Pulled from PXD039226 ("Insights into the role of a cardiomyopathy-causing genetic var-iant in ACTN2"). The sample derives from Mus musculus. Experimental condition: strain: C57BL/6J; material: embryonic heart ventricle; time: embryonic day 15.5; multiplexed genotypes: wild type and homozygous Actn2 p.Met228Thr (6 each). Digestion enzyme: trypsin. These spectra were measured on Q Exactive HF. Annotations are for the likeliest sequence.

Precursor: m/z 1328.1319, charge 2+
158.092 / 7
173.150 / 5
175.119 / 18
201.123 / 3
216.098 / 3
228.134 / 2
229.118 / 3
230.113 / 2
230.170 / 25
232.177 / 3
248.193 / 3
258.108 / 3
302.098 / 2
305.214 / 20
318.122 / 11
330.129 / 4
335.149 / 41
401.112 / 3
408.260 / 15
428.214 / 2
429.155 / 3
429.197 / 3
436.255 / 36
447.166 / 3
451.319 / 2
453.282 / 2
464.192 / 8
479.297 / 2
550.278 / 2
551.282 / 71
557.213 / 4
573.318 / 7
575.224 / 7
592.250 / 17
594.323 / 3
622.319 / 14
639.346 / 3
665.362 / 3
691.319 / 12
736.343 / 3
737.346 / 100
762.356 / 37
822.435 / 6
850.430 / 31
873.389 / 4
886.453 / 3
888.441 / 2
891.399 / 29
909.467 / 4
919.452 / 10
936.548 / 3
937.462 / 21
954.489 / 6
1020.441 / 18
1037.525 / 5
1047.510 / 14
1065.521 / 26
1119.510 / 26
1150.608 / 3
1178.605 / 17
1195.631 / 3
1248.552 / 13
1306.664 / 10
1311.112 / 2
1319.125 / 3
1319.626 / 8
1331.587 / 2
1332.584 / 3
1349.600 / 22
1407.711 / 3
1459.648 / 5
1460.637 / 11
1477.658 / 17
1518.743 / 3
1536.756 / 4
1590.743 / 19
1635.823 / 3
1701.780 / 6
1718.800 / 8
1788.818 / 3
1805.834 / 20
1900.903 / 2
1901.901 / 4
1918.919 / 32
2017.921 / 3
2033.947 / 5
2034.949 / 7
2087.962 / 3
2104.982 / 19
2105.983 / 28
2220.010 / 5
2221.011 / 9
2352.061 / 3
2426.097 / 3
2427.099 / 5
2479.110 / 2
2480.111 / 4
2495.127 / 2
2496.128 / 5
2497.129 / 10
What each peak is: y1-NH3 at 158.092 | y1 at 175.119 | int. LS at 201.123 | int. SQ at 216.098 | int. VQ at 228.134 | int. DL at 229.118 | int. QT at 230.113 | int. QE at 258.108 | int. DAD at 302.098 | tag ion at 305.214 | y2-NH3 at 318.122 | int. EEA at 330.129 | y2 at 335.149 | a1 at 408.260 | int. EAVQ at 428.214 | int. VEEA at 429.197 | b1 at 436.255 | y3-NH3 at 447.166 | y3 at 464.192 | b2 at 551.282 | y4-NH3 at 575.224 | y4 at 592.250 | a3 at 594.323 | b3 at 622.319 | y5 at 691.319 | b4 at 737.346 | y6 at 762.356 | a5 at 822.435 | b5 at 850.430 | y7-H2O at 873.389 | y7 at 891.399 | a6 at 909.467 | b6-H2O at 919.452 | b6 at 937.462 | y8 at 1020.441 | a7 at 1037.525 | b7-H2O at 1047.510 | b7 at 1065.521 | y9 at 1119.510 | a8 at 1150.608 | b8 at 1178.605 | y10 at 1248.552 | b9 at 1306.664 | prec-H2O++ at 1319.125 | prec-NH3++ at 1319.626 | y11-H2O at 1331.587 | y11-NH3 at 1332.584 | y11 at 1349.600 | b10 at 1407.711 | y12-H2O at 1459.648 | y12-NH3 at 1460.637 | y12 at 1477.658 | b11-H2O at 1518.743 | b11 at 1536.756 | y13 at 1590.743 | b12 at 1635.823 | y14-NH3 at 1701.780 | y14 at 1718.800 | y15-NH3 at 1788.818 | y15 at 1805.834 | y16-H2O at 1900.903 | y16-NH3 at 1901.901 | y16 at 1918.919 | y17 at 2033.947 | y17 M+1 at 2034.949 | y18-NH3 at 2087.962 | y18 at 2104.982 | y18 M+1 at 2105.983 | y19 at 2220.010 | y19 M+1 at 2221.011
Possible peptides:
* (tmtpro)-MDADLSQLQTEVEEAVQEC(cam)R (confidence 99%)
PTMs: a TMTpro tag on the N-terminus and carbamidomethylation on C19
Theoretical neutral mass: 2654.2488 Da
Precursor error: +0.2 ppm
Intensity explained: 88%
Source protein: Myosin-7 (Myh7, Q91Z83)
Organism: Mus musculus
Residues the ladder does not order: none